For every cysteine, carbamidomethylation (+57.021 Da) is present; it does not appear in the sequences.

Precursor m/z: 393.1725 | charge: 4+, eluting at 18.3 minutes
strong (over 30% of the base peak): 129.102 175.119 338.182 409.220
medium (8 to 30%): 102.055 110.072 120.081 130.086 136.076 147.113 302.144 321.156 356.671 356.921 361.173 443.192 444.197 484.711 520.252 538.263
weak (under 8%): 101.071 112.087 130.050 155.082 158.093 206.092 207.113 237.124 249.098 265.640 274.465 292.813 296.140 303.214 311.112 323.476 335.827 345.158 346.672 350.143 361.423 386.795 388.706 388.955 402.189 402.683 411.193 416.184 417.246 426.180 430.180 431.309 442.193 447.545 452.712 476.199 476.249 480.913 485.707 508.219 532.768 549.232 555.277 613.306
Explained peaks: 175.119 [y1], 338.182 [y2], 409.220 [y3], 538.263 [y4], 443.192 [b7^2+], 158.093 [y1-17], 321.156 [y2-17], 520.252 [y4-18], 350.143 [b3-64], 102.055 [imm. E], 110.072 [imm. H], 112.087 [imm. R-17], 136.076 [imm. Y]
ID: M[Oxidation]EHLKDDM[Oxidation]EAYR
Posterior probability: 0.90
Next best: none in contention
Mods: oxidation on M1 and oxidation on M8
Formula: C64H100N18O24S2
Theoretical neutral mass: 1568.6599 Da
Precursor mass error: +0.6 ppm
Explained intensity: 49%
Bonds covered: 5 of 11
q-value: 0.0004
Observed mass: 1568.661 Da

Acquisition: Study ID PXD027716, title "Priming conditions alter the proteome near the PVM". The origin of the sample is Mus musculus. Sample conditions: strain: T. gondii ME49 expressing GFP and luciferase; material: bone marrow-derived dendritic cells; treatment: Toxoplasma gondii infection; time: 2 h post-infection. Digestion: trypsin. Acquisition: HCD on Q Exactive HF.